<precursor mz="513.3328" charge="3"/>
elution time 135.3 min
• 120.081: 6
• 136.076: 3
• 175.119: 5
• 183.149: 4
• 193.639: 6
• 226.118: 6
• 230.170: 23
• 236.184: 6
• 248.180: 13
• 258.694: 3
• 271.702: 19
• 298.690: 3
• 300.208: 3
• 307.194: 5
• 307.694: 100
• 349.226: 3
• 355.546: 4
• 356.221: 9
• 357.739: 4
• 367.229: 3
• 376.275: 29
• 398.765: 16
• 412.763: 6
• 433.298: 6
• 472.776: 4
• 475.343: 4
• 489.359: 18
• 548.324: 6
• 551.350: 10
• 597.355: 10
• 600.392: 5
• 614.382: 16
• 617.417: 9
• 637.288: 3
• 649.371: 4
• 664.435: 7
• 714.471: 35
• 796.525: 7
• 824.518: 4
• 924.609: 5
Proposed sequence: [TMT6plex]-RLDPIPQLK[TMT6plex] [0.99]
Modifications: a TMT 6/10/11-plex tag on the N-terminus and a TMT 6/10/11-plex tag on K9
Molecular formula: C65[13C]8H126N16[15N]2O17
Calculated mass: 1536.9757 Da
Mass error: +0.5 ppm
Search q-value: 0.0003
Source protein: Store-operated calcium entry-associated regulatory factor (SARAF, Q96BY9)
Residues: 57-65
Protein's organism: Homo sapiens
Precursor neutral mass: 1536.977 Da
Matched peaks: 193.639 b1++ | 226.118 internal-PQ | 230.170 cleaved tag | 298.690 b3-H2O++ | 307.694 b3++ | 349.226 y4-NH3++ | 356.221 b4++ | 357.739 y4++ | 376.275 y1 | 412.763 b5++ | 489.359 y2 | 597.355 b3-NH3 | 600.392 y3-NH3 | 614.382 b3 | 617.417 y3 | 714.471 y4 | 796.525 a5 | 824.518 b5 | 924.609 y6

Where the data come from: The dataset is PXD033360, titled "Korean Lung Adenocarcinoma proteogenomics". Organism of origin: Homo sapiens. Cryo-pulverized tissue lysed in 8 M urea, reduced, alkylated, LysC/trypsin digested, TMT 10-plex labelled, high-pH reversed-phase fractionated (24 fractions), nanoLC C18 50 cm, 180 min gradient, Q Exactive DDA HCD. Conditions of this sample: material: lung tissue; clinical group: never-smoker lung adenocarcinoma without EGFR or ALK alteration; extract: tryptic peptides, high-pH reversed-phase fraction, global proteome; fraction: 18. Digest: trypsin. Note that the data were acquired on Q Exactive with HCD fragmentation.